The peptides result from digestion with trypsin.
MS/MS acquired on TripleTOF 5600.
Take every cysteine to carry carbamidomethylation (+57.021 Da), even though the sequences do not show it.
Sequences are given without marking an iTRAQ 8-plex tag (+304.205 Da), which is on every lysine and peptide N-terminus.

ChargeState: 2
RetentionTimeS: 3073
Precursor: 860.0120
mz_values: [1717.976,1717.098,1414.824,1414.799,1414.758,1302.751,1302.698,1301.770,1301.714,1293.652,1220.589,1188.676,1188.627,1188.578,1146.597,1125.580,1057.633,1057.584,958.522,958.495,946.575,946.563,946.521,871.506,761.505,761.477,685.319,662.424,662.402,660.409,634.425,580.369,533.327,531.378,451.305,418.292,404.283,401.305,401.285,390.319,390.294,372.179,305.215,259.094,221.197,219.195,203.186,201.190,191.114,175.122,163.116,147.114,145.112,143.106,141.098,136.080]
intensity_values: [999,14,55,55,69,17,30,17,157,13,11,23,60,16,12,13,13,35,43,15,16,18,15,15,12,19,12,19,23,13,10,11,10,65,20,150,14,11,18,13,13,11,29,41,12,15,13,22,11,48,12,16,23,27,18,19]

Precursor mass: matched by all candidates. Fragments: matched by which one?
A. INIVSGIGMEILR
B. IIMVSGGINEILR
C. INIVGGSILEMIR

B, namely IIMVSGGINEILR. Match counts for b and y ions: 4 for A, 11 for B and 3 for C.

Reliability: 0.99
Labelled peaks: 175.122: y1; 390.294: a1; 401.285: y3; 418.292: b1; 531.378: b2; 634.425: a3; 662.424: b3; 761.477: b4; 871.506: y8; 958.522: y9; 1057.584: y10; 1057.633: b8-H2O; 1188.627: y11; 1301.714: y12; 1414.799: b11-NH3